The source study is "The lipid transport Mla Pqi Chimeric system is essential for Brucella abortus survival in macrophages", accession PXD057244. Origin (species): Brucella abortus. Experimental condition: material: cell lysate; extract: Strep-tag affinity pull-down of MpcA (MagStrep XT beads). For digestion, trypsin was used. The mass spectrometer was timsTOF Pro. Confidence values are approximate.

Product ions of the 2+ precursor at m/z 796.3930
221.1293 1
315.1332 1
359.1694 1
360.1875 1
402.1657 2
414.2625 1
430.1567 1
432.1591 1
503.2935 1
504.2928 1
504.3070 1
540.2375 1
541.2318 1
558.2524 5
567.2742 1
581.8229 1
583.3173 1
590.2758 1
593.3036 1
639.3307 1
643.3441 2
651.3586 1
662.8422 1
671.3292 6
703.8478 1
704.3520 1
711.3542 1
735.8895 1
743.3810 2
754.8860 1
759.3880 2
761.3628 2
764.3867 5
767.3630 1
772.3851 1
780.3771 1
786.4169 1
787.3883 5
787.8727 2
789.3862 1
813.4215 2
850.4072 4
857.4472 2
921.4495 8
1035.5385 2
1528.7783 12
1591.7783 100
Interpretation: GGAEDKIAAM[Oxidation]ESAGIR, confident, 99%
Chemical formula: C64H110N20O25S | Monoisotopic mass: 1590.7672 Da | Intensity explained: 76% | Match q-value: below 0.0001 | Protein: Succinate--CoA ligase [ADP-forming] subunit alpha (sucD, Q57AX3) | Residues: 267-282 | Observed mass: 1590.771 Da | Residues the ladder does not order: G1-A3, M10-E11, S12-R16
Peak identities:
315.1332: b4
402.1657: a5
430.1567: b5
503.2935: y5
540.2375: b6-H2O
541.2318: b6-NH3
558.2524: b6
581.8229: y11^2
639.3307: y12^2
643.3441: a7
671.3292: b7
703.8478: y13^2
704.3520: y13^2 isotope
761.3628: y7-H2O
786.4169: y8-CH4SO
787.3883: precursor-H2O^2
787.8727: precursor-NH3^2
813.4215: b9
850.4072: y8
857.4472: y9-CH4SO
921.4495: y9
1591.7783: precursor